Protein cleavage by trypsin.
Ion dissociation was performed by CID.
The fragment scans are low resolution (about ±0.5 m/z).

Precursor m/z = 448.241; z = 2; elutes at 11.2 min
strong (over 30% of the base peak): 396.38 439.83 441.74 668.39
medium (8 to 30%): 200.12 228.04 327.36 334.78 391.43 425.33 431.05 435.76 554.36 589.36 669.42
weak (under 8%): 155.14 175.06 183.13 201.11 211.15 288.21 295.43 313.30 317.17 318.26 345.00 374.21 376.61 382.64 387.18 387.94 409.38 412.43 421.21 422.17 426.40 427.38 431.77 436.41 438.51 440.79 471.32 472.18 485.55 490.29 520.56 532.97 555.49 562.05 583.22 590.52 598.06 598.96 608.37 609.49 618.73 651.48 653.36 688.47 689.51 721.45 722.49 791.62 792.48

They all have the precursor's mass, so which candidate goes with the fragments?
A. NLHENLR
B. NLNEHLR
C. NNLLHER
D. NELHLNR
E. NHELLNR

Pick B, NLNEHLR. b and y ions matched to peaks: 8 for A, 11 for B, 5 for C, 3 for D and 3 for E.

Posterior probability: 99%
Peak identities:
m/z 668.39: y(5)+
m/z 200.12: a(2)+
m/z 391.43: y(6)++
m/z 669.42: y(5)+ iso1
m/z 554.36: y(4)+
m/z 228.04: b(2)+
m/z 425.33: y(3)+
m/z 334.78: y(5)++
m/z 288.21: y(2)+
m/z 721.45: b(6)+
m/z 555.49: y(4)+ iso1
m/z 608.37: b(5)+
m/z 426.40: y(3)+ iso1
m/z 609.49: b(5)+ iso1
m/z 471.32: b(4)+
m/z 211.15: b(2)-NH3+
m/z 722.49: b(6)+ iso1